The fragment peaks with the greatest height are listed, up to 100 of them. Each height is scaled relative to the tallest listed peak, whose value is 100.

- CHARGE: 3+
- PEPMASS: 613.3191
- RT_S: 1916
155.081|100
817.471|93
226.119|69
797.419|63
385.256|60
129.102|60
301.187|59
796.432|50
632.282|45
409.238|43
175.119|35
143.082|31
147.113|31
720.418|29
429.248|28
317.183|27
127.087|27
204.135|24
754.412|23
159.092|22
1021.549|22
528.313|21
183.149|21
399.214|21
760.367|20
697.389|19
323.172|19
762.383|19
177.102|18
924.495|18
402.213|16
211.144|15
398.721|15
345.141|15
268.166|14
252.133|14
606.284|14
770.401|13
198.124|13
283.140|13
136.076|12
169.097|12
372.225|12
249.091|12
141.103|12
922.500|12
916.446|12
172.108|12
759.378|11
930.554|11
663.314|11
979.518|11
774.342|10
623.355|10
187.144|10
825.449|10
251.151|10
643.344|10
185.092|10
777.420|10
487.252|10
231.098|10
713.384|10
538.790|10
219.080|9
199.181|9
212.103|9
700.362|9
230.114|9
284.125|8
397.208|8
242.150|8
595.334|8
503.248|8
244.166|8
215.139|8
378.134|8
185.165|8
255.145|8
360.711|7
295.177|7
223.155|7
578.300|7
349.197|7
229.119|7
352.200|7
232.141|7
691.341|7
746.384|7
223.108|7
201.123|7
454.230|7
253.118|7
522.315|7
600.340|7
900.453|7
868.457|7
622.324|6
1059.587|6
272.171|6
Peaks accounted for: y1 +K 147.113 | y2 +G 204.135 | y3 +P 301.187 | y5 +GE 487.252 | y6 +L 600.340 | y7 +P 697.389 | y7 2+ 349.197 | y8 +G 754.412 | y9 +A 825.449 | y10 +P 922.500 | y11 +G 979.518 | y12 2+ +P 538.790 | b8 691.341 | b9 +A 762.383 | b11 +PG 916.446 | a2 129.102
Putative peptide: VGPP[Oxidation]GPP[Oxidation]GAPGPAGPLGEPGK
Posterior probability: 0.50
Runners-up: VGP[Oxidation]P[Oxidation]GPPGAPGPAGPLGEPGK [0.05]; VGP[Oxidation]PGPP[Oxidation]GAPGPAGPLGEPGK [0.05]
The site of the modification is ambiguous.

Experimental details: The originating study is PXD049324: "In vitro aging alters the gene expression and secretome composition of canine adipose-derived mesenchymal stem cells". The sample material stems from Canis lupus familiaris. 48 h serum-free DMEM conditioned medium; TCA/deoxycholate precipitation, DTT/IAA, trypsin digestion; EASY-nLC 1200 C18 2 h gradient; Q Exactive Plus DDA top-12. Recorded for this sample: strain: adipose-derived mesenchymal stem cells; material: secretome (conditioned culture medium); health: healthy donor; medium: serum-free DMEM low glucose, 48 h; extract: TCA/deoxycholate protein precipitation, trypsin digest. For digestion, trypsin was used. Measured on Q Exactive Plus.